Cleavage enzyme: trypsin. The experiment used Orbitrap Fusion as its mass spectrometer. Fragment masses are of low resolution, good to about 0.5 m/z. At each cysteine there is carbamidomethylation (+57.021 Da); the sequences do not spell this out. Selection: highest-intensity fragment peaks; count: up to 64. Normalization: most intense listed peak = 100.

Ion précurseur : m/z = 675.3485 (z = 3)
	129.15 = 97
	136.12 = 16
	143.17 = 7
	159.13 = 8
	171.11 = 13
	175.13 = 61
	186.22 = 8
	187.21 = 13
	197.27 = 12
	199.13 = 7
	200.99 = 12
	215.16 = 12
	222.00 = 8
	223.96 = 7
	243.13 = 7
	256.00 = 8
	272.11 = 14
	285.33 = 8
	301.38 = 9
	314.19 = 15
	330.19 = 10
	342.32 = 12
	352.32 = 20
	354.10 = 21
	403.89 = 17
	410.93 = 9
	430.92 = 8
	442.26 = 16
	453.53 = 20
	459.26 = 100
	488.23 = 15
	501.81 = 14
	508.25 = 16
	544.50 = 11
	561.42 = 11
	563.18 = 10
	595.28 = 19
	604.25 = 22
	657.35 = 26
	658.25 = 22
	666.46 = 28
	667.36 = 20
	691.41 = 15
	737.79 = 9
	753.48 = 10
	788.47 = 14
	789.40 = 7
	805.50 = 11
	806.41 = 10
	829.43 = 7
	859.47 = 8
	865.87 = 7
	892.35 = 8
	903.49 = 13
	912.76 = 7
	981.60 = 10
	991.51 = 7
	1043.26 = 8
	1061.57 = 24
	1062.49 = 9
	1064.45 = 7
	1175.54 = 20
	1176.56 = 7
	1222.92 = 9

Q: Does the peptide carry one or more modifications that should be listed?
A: No reportable modification.

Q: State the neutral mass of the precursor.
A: 2023.024 Da, found by subtracting 1.00728 from the m/z and multiplying the difference by 3.

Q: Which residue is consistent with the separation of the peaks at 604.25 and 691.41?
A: Subtraction gives 87.16, which matches the residue mass of serine (S) (87.03).

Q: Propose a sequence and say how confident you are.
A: KLGPTHTAVQWNSEATQR
Estimated probability: 0.99

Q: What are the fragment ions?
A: [(175.13, "y1"), (604.25, "y5"), (453.53, "b9^2"), (595.28, "y16^3"), (508.25, "b10-H2O^2"), (691.41, "y6"), (788.47, "b8-H2O or y7-NH3"), (805.50, "y7"), (892.35, "y16^2"), (285.33, "y2-H2O"), (159.13, "Imm-W"), (991.51, "y8")]

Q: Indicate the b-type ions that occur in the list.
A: b9.

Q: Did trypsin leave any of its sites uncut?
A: 1, C-terminal to K1.

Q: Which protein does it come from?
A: Uncharacterized protein (MSMEG_5927, A0R4R4), residues 93 to 110.